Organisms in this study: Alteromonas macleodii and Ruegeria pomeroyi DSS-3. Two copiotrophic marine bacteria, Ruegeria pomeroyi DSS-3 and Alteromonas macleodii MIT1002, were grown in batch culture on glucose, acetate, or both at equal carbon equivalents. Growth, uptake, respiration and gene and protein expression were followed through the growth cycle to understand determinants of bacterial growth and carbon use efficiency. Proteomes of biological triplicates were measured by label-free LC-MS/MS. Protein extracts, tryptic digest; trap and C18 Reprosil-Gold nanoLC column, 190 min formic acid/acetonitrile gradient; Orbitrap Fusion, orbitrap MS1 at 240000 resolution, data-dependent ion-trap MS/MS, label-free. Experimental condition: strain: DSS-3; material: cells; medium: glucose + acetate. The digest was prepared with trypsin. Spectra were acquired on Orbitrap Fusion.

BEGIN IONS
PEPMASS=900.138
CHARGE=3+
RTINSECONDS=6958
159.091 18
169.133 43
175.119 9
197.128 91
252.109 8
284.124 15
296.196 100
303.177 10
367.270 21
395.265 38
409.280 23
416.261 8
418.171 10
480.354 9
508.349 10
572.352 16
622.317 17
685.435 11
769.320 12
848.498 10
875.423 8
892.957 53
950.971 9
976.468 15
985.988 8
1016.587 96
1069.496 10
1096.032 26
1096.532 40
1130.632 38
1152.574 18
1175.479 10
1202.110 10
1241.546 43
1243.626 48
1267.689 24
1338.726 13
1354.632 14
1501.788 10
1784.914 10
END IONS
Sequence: VPVVLGYADPADYAHNPAYLGVIAGR
Confidence in the match: confident
Mods: none | Formula: C125H188N32O35 | Bond coverage: 17 of 25 | Protein match: Aldose 1-epimerase (galM, Q5LV45) | Protein positions: 30-55 | Measured neutral mass: 2697.392 Da
Annotation:
  296.196 b3
  1016.587 y10
  197.128 b2
  892.957 y17 2+
  169.133 a2
  1096.532 y21 2+ isotope
  1130.632 y11
  395.265 b4
  1096.032 y21 2+
  1267.689 y12
  409.280 internal-PVVL
  367.270 a4
  1152.574 y22 2+
  572.352 y6
  284.124 internal-ADP
  1338.726 y13
  685.435 y7
  1784.914 y17
  848.498 y8
  508.349 b5
  1501.788 y14
  303.177 y3
  1202.110 y23 2+
  480.354 a5
  175.119 y1
  416.261 y4
  252.109 internal-HN
  985.988 y19 2+